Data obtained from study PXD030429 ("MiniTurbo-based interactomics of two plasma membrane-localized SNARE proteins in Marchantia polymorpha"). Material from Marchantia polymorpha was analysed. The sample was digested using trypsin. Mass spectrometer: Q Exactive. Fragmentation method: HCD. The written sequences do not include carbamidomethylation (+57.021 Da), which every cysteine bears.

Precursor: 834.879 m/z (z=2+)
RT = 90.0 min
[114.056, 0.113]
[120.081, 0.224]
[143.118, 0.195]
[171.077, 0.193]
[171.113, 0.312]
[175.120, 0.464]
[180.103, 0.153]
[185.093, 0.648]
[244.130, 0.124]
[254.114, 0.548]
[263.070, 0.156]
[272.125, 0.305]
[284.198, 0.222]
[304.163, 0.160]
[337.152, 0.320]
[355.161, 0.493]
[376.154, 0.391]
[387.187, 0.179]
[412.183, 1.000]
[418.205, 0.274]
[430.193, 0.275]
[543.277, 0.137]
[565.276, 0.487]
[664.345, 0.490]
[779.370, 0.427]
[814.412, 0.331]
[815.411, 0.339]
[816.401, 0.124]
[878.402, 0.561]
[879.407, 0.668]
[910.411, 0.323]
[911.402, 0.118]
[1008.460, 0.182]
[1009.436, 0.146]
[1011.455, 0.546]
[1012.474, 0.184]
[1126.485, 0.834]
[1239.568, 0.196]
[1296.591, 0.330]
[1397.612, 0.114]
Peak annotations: 175.12 y1, 304.16 y2, 418.21 y3, 565.28 y4, 664.35 y5, 779.37 y6, 910.41 y7, 1011.46 y8, 1126.49 y9, 1239.57 y10, 1296.59 y11, 114.06 b1, 185.09 b2, 272.13 b3, 430.19 b5, 543.28 b6, 254.11 b3-H2O, 355.16 b4-H2O, 412.18 b5-H2O, 244.13 a3, 143.12 int GL-CO, 171.11 int GL, 387.19 int TGLD, 120.08 immonium F
Candidates:
1) [Acetyl]-AASTGLDTMDVFNER: 99%
Modified residues: acetylation on the N-terminus
Chemical formula: C69H109N19O27S
Calculated monoisotopic mass: 1667.7461 Da
Matched intensity: 68%
Bond coverage: 14 of 14
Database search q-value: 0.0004
Observed mass: 1667.743 Da
Order not fixed by the main ion series: none